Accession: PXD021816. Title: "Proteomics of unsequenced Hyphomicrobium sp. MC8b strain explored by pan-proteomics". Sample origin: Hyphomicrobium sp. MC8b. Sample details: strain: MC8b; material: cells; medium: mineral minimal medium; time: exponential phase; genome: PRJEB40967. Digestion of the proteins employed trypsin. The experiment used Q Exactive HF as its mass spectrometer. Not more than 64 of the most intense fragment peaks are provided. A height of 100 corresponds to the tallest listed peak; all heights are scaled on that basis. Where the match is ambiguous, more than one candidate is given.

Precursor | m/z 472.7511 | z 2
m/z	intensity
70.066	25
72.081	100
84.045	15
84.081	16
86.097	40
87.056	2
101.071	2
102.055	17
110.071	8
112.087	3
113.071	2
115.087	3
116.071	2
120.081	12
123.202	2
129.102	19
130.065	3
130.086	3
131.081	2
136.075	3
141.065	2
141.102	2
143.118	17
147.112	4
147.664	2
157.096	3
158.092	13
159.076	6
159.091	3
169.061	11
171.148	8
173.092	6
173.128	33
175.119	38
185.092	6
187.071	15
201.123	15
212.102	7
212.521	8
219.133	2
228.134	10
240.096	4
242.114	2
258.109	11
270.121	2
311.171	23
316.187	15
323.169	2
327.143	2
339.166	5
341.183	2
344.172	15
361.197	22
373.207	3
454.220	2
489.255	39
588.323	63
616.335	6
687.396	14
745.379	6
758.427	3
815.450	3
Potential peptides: {"EGAVVQWR": "99%"}
Mass error: +0.1 ppm
Intensity explained: 56%
Precursor neutral mass: 943.488 Da
Order not shown by the fragments: none
Peak annotations:
ion	m/z
y1	175.12
y2	361.20
y3	489.26
y4	588.32
y5	687.40
y6	758.43
y7	815.45
b2	187.07
b3	258.11
y1-NH3	158.09
y2-NH3	344.17
b2-H2O	169.06
b3-H2O	240.10
b4-H2O	339.17
a1	102.06
a2	159.08
internal VQ	228.13
immonium V	72.08
immonium E-H2O	84.05
immonium Q	101.07
immonium R-NH3	112.09
immonium W	159.09